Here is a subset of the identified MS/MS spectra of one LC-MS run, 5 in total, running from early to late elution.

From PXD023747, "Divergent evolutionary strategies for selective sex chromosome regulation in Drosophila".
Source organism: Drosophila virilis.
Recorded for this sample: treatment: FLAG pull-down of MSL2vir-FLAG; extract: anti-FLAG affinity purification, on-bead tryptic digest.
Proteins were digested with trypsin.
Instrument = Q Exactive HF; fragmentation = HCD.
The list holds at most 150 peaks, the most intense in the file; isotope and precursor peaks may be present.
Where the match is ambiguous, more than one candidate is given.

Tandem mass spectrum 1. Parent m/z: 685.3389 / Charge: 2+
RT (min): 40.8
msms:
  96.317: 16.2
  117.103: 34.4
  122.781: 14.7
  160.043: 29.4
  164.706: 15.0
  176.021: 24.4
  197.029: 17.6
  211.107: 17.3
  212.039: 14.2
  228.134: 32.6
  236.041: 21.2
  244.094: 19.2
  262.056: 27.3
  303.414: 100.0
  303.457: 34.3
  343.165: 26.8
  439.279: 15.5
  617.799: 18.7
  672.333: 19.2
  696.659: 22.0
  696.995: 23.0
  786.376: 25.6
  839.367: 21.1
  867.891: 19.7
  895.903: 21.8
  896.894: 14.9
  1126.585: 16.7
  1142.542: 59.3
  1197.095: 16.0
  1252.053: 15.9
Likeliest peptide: VQDLQNGNGPEAK [0.90]
Peak annotations:
mz,ion
672.333,y7
786.376,y8
1142.542,y11
228.134,b2
343.165,b3
211.107,b2-NH3

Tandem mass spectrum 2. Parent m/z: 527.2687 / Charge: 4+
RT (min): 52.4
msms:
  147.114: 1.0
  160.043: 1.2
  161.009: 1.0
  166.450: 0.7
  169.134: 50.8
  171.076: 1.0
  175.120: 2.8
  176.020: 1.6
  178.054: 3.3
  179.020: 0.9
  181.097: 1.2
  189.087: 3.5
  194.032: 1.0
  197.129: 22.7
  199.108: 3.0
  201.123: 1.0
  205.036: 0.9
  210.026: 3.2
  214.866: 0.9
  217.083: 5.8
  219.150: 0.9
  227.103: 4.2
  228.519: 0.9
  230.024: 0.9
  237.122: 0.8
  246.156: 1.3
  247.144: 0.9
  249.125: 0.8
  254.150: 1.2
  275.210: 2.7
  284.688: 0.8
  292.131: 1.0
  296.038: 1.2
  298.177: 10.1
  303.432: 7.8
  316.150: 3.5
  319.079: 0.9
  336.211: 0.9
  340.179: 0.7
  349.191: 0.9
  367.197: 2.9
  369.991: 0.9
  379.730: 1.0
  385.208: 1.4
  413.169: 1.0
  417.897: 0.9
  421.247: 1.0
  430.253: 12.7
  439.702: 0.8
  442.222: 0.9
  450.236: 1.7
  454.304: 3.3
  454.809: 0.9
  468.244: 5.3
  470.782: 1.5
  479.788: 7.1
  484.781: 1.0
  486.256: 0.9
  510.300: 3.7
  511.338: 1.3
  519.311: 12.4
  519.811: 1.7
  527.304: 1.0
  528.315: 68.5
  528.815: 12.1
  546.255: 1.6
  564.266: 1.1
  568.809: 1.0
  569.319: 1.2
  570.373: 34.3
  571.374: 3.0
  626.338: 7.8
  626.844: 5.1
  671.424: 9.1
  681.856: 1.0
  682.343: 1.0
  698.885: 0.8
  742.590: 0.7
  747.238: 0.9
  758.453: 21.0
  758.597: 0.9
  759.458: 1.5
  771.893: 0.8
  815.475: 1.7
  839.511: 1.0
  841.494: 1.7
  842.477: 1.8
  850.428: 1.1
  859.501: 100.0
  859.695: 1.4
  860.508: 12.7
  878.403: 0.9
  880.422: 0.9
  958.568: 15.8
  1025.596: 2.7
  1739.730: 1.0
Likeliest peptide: SEVFTYQPEADNTLHVKK [0.90]
Peak annotations:
mz,ion
147.114,y1
275.210,y2
511.338,y4
839.511,y7
626.338,y11 2+
417.897,y11 3+
771.893,y13 2+
217.083,b2
316.150,b3
564.266,b5
568.809,y10-H2O 2+
681.856,y12-NH3 2+
546.255,b5-H2O
189.087,a2
626.844,y11 2+ iso1

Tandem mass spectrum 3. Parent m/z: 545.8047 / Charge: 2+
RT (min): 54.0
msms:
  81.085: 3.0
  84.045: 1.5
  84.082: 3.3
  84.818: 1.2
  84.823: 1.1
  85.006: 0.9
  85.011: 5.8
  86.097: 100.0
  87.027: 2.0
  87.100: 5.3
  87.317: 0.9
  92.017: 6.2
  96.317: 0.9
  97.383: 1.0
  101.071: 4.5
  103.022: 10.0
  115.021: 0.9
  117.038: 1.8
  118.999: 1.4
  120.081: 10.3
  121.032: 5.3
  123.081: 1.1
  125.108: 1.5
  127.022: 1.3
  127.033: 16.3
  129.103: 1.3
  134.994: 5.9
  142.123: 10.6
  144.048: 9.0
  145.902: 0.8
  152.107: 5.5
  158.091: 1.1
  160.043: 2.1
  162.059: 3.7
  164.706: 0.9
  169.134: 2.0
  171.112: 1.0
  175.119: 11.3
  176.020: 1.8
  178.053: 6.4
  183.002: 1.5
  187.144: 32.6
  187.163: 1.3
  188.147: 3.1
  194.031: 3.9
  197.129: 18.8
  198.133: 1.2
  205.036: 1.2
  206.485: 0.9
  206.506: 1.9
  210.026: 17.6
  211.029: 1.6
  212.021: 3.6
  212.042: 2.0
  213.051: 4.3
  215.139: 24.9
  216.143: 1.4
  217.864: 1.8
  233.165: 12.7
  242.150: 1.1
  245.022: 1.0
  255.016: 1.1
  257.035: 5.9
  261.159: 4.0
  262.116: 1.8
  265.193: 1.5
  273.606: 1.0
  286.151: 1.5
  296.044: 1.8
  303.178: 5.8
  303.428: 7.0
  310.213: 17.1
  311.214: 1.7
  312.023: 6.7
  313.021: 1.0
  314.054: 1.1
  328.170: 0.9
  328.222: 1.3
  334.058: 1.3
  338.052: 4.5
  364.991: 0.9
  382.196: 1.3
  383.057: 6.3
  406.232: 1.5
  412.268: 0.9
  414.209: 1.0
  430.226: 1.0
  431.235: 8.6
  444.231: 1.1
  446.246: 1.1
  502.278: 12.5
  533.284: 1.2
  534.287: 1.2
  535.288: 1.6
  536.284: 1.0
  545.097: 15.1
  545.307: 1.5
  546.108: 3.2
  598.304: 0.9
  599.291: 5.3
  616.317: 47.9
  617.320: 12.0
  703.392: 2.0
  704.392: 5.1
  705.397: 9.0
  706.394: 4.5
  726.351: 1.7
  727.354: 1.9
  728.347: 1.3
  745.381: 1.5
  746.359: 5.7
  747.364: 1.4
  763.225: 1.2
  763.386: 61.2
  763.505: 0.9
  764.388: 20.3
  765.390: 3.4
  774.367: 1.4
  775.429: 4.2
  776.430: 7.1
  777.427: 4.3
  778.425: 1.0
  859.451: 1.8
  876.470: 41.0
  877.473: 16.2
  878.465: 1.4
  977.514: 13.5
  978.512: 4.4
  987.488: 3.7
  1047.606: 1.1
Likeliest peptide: LTLFNAQQR [0.99]
Peak annotations:
mz,ion
175.119,y1
303.178,y2
431.235,y3
502.278,y4
616.317,y5
763.386,y6
382.196,y6 2+
876.470,y7
977.514,y8
215.139,b2
328.222,b3
158.091,y1-NH3
286.151,y2-NH3
414.209,y3-NH3
599.291,y5-NH3
746.359,y6-NH3
859.451,y7-NH3
430.226,y7-NH3 2+
197.129,b2-H2O
310.213,b3-H2O
187.144,a2
233.165,internal-LF-CO
261.159,internal-LF
262.116,internal-FN
84.045,immonium Q-NH3
86.097,immonium L/I
101.071,immonium Q
120.081,immonium F
87.100,immonium L/I iso1
188.147,a2 iso1
198.133,b2-H2O iso1
216.143,b2 iso1
311.214,b3-H2O iso1
617.320,y5 iso1
747.364,y6-NH3 iso1
764.388,y6 iso1
765.390,y6 iso2
877.473,y7 iso1
978.512,y8 iso1

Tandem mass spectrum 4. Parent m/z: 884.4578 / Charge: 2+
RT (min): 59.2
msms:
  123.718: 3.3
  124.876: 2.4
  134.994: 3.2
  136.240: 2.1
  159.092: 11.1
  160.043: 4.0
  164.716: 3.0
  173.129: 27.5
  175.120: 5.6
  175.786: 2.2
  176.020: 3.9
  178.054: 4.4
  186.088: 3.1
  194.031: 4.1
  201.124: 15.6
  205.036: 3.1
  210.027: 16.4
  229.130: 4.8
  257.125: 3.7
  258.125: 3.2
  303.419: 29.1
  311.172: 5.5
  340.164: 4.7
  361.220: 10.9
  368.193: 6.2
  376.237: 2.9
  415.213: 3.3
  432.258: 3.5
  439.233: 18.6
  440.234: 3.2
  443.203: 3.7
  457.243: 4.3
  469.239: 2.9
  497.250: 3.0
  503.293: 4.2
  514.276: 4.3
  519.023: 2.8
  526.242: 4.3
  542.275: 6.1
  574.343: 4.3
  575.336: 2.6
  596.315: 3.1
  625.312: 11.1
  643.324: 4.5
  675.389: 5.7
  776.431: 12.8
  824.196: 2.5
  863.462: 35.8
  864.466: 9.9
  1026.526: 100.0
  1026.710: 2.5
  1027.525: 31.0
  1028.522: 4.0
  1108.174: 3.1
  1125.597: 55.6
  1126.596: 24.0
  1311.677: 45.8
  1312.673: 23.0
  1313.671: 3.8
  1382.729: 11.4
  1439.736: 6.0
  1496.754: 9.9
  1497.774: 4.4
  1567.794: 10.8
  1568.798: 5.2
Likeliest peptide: TVAGGAWVYSTTAAASVR [0.99]
Peak annotations:
mz,ion
175.120,y1
361.220,y3
432.258,y4
503.293,y5
675.389,y7
776.431,y8
863.462,y9
1026.526,y10
1125.597,y11
1311.677,y12
1439.736,y14
1496.754,y15
1567.794,y16
201.124,b2
457.243,b6
643.324,b7
311.172,b4-H2O
368.193,b5-H2O
439.233,b6-H2O
625.312,b7-H2O
173.129,a2
186.088,internal-AGG
257.125,internal-AGGA
258.125,internal-AW
159.092,immonium W
440.234,b6-H2O iso1
864.466,y9 iso1
1027.525,y10 iso1
1028.522,y10 iso2
1126.596,y11 iso1
1312.673,y12 iso1
1313.671,y12 iso2
1568.798,y16 iso1

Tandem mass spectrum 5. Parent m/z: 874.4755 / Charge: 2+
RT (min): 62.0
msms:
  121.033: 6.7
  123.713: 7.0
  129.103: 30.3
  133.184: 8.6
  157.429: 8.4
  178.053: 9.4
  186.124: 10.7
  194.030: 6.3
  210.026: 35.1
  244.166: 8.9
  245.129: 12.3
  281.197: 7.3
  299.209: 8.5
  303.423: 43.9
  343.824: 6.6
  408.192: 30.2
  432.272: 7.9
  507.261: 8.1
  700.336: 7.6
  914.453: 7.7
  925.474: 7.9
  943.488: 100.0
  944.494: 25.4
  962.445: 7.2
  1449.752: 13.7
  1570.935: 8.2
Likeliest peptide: GKLPFYVPPEGFATPK [0.90]
Peak annotations:
mz,ion
244.166,y2
943.488,y9
1449.752,y13
186.124,b2
299.209,b3
129.103,y1-H2O
925.474,y9-H2O
281.197,b3-H2O
408.192,internal-PFY
507.261,internal-PFYV
944.494,y9 iso1